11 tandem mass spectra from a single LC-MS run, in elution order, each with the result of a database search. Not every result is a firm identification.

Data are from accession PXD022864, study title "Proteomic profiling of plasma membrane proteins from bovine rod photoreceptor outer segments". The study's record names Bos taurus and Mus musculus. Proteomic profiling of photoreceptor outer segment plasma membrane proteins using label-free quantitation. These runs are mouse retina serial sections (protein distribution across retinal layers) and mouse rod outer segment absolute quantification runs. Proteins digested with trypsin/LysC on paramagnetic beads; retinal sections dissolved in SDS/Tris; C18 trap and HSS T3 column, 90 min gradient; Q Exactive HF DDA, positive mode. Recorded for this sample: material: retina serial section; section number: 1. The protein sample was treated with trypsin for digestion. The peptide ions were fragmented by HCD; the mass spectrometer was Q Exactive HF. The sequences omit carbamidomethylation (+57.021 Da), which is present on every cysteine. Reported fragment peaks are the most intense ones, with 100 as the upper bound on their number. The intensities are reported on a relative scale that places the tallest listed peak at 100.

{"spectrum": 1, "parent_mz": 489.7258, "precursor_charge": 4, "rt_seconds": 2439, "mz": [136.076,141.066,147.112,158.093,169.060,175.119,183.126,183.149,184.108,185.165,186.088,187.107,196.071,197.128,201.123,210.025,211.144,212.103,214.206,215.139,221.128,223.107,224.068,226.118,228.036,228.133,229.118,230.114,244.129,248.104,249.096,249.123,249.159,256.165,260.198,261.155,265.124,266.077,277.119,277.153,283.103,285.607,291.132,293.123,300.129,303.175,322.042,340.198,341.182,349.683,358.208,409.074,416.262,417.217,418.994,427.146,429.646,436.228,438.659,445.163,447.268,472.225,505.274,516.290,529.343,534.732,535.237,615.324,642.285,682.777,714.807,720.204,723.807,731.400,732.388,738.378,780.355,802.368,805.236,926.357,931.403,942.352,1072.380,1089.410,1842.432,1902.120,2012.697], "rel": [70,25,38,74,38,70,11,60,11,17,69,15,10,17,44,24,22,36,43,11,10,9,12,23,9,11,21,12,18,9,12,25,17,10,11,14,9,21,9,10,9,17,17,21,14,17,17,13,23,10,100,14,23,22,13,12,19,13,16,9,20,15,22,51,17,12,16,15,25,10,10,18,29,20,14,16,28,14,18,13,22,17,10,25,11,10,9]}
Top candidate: NANPLYSQHECHFPNK - 0.99
Mass error: -0.2 ppm | Source protein: Retinal-specific phospholipid-transporting ATPase ABCA4 (Abca4, O35600) | Neutral mass: 1954.874 Da
Ions assigned:
136.08	Imm-Y
147.11	y1
158.09	a2
169.06	b2-NH3
186.09	b2
244.13	y2-NH3
261.16	y2
283.10	b3-NH3
300.13	b3
340.20	y3-H2O
341.18	y3-NH3
358.21	y3
445.16	CHF internal
505.27	y4
534.73	y8++
642.29	y10++
714.81	y11-H2O++
723.81	y11++
780.36	y12++
802.37	y6
931.40	y7

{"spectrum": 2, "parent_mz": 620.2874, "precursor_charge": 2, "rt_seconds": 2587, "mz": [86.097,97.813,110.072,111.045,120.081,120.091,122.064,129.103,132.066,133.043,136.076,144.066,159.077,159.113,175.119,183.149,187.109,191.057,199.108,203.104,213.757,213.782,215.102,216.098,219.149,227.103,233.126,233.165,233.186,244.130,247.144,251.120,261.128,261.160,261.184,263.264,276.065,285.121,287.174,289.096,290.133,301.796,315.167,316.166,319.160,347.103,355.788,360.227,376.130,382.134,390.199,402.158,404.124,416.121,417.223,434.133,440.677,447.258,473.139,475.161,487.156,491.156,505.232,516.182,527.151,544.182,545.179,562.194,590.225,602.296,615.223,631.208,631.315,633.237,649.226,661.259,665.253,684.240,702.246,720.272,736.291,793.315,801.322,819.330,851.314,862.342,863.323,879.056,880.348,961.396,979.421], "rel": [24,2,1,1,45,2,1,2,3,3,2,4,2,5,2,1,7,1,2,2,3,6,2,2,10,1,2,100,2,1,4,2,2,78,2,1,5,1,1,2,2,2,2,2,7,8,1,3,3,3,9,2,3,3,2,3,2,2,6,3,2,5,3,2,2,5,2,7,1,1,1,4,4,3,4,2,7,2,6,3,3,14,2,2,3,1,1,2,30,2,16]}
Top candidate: no peptide assigned
Neutral mass: 1238.560 Da

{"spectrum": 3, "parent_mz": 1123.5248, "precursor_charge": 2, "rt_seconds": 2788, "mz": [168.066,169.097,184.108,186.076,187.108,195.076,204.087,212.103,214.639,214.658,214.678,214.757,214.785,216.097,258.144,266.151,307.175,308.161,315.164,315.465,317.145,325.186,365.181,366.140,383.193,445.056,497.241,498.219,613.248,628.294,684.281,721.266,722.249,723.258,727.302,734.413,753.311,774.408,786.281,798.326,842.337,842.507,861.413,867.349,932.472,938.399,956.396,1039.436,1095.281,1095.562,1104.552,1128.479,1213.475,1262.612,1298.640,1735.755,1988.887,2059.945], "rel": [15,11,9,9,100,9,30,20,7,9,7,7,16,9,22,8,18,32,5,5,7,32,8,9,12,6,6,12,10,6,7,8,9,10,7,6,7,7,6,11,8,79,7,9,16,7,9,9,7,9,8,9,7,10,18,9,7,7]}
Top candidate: NPLGDDDASATASKTETSQVAPA - 0.90
Mass error: +0.2 ppm | Source protein: Rhodopsin (Rho, P15409) | Neutral mass: 2245.035 Da
Ions assigned:
169.10	y2-H2O
184.11	a2
187.11	y2
195.08	b2-NH3
212.10	b2
216.10	SQ internal
258.14	y3
307.18	b3-H2O
308.16	b3-NH3
315.16	SQV internal
317.15	TSQ internal
325.19	b3
365.18	b4-NH3
383.19	PLGD internal
497.24	b5
498.22	PLGDD internal
613.25	PLGDDD internal
798.33	b8
867.35	b9-H2O
956.40	b10
1039.44	b11-H2O
1128.48	b12
1988.89	b20
2059.95	b21

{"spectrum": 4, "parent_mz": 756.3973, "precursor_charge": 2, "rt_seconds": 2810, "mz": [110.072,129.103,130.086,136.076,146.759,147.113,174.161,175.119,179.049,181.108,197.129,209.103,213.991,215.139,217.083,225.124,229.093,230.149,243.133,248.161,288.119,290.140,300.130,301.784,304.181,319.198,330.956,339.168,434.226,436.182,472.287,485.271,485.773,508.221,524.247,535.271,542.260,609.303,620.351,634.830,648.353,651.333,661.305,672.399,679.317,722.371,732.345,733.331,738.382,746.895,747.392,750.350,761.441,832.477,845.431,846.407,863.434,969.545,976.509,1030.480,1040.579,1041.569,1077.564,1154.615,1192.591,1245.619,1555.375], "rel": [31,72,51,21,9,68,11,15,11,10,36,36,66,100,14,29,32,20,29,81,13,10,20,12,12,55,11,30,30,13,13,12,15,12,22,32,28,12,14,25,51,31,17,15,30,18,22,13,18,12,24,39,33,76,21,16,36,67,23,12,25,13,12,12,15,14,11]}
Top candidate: not identified
Neutral mass: 1510.780 Da

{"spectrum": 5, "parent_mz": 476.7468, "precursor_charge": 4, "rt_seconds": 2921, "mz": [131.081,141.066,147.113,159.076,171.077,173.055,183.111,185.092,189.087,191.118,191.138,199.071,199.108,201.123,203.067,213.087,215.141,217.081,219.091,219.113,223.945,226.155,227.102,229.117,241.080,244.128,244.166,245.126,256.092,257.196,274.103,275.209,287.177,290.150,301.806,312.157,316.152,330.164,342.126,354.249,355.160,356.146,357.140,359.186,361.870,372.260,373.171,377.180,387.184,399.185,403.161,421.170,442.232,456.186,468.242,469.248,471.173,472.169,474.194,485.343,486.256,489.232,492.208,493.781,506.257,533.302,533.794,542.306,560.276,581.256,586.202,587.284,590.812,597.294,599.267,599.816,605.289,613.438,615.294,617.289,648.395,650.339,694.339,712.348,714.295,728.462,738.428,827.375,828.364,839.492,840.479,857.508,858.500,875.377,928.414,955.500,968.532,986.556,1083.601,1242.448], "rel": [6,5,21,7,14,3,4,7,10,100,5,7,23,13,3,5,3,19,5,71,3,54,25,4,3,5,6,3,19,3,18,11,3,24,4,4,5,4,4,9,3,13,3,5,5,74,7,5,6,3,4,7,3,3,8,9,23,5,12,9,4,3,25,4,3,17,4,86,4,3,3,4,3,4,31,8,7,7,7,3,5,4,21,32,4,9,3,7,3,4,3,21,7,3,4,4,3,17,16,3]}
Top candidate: AFASDITDPEEDKIPKK - 0.99
Mass error: +0.3 ppm | Source protein: S-arrestin (Sag, P20443) | Neutral mass: 1902.958 Da
Ions assigned:
131.08	AS-CO internal
141.07	AS-H2O internal
147.11	y1
159.08	AS internal
185.09	DP-CO internal
189.09	TD-CO internal
191.12	a2
199.07	TD-H2O internal
199.11	PE-CO internal
201.12	DI-CO internal
203.07	SD internal
213.09	DP internal
215.14	IT internal
217.08	TD internal
219.11	b2
226.16	PK internal
227.10	PE internal
229.12	DI internal
244.13	DK internal
256.09	ASD-H2O internal
257.20	y2-H2O
274.10	ASD internal
275.21	y2
290.15	b3
312.16	DIT-H2O internal
316.15	SDI internal
330.16	DIT internal
342.13	DPE internal
354.25	y3-H2O
355.16	EDK-H2O internal
356.15	PEE internal
361.87	y9+++
372.26	y3
373.17	EDK internal
377.18	b4
387.18	ASDI internal
421.17	FASD internal
471.17	DPEE internal
474.19	b5-H2O
485.34	y4
486.26	EDKI internal
492.21	b5
493.78	y8++
533.30	y9-H2O++
533.79	y9-NH3++
542.31	y9++
587.28	b6-H2O
590.81	y10-H2O++
599.27	PEEDK internal
599.82	y10++
605.29	b6
613.44	y5
650.34	y11++
712.35	PEEDKI internal
728.46	y6
839.49	y7-H2O
840.48	y7-NH3
857.51	y7
968.53	y8-H2O
986.56	y8
1083.60	y9

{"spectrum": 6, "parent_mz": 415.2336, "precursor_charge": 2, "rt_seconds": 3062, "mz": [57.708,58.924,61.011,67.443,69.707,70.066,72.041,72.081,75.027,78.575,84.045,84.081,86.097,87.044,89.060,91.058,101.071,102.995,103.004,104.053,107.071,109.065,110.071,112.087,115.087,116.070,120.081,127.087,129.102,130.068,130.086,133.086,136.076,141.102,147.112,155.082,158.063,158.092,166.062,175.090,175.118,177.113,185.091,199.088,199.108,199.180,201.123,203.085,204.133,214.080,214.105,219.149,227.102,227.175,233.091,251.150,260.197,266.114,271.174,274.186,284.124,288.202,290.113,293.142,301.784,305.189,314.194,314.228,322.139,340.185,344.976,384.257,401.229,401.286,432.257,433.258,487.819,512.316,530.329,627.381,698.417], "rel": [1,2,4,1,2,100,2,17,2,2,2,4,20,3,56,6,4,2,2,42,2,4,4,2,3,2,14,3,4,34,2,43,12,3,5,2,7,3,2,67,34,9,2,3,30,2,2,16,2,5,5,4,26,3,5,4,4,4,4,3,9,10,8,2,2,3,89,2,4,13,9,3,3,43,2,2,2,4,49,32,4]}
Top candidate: MAPELLR - 0.75
Neutral mass: 828.453 Da
Ions assigned:
70.07	Imm-P
84.05	Imm-E-H2O
86.10	Imm-L/I
104.05	Imm-M
112.09	Imm-R-NH3
158.09	y1-NH3
175.09	a2
175.12	y1
199.11	PE-CO internal
199.18	LL-CO internal
203.09	b2
227.10	PE internal
227.18	LL internal
271.17	y2-NH3
288.20	y2
305.19	y5-H2O++
314.19	y5++
340.19	PEL internal
384.26	y3-NH3
401.29	y3
512.32	y4-H2O
530.33	y4
627.38	y5
698.42	y6

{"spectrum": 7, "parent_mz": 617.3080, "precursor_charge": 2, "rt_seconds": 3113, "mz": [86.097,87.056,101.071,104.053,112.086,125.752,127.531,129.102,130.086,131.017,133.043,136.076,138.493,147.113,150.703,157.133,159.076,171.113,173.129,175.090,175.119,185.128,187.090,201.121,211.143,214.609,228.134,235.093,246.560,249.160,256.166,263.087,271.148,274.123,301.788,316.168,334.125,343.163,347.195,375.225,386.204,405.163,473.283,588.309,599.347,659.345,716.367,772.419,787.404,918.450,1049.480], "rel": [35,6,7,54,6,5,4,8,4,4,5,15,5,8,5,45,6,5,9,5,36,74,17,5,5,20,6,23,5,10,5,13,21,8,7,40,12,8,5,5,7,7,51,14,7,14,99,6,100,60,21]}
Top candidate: ALMMAGADVQAR - 0.99
Mass error: +0.7 ppm | Source protein: Ankyrin repeat domain-containing protein 33B (Ankrd33b, Q3U0L2) | Neutral mass: 1232.601 Da
Ions assigned:
86.10	Imm-L/I
101.07	Imm-Q
104.05	Imm-M
112.09	Imm-R-NH3
157.13	a2
175.12	y1
185.13	b2
228.13	VQ internal
235.09	MM-CO internal
263.09	MM internal
316.17	b3
334.13	MMA internal
343.16	DVQ internal
473.28	y4
588.31	y5
659.35	y6
716.37	y7
787.40	y8
918.45	y9
1049.48	y10

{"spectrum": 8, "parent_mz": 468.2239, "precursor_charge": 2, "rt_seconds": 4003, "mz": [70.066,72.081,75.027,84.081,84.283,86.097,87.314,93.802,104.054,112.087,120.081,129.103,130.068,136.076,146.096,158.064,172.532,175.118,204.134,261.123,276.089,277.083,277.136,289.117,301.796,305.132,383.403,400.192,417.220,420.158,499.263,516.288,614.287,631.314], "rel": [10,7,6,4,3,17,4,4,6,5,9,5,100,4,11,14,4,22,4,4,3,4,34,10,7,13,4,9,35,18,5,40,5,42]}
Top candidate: unassigned
Neutral mass: 934.433 Da

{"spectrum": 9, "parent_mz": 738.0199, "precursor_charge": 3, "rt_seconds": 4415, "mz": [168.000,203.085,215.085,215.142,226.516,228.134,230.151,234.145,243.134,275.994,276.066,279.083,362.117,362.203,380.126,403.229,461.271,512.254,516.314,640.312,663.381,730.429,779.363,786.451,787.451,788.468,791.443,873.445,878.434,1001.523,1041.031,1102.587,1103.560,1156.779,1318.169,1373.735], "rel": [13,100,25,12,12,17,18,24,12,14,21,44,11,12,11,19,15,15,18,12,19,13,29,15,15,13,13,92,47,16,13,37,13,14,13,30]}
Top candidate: M[Oxidation]MTACDLSAITKPWEVQSK - 0.60; MM[Oxidation]TACDLSAITKPWEVQSK - 0.40
Neutral mass: 2211.038 Da
Ions assigned (top candidate):
215.09	b2-CH4SO
234.15	y2
279.08	b2
362.12	b3-H2O
362.20	y3
380.13	b3
461.27	y4
640.31	PWEVQ internal
873.45	y7
1102.59	y9
1373.74	y12

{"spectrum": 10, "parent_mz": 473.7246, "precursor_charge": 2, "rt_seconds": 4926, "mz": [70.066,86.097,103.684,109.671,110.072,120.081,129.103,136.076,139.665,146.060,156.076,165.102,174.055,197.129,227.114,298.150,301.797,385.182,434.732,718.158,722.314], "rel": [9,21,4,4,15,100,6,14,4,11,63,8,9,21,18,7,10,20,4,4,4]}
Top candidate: no peptide assigned
Neutral mass: 945.435 Da

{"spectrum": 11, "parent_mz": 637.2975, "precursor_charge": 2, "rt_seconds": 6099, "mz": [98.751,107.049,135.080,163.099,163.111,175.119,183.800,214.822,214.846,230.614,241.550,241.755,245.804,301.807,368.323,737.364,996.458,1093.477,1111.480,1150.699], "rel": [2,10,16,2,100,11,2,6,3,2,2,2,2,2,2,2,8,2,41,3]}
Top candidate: no peptide assigned
Neutral mass: 1272.580 Da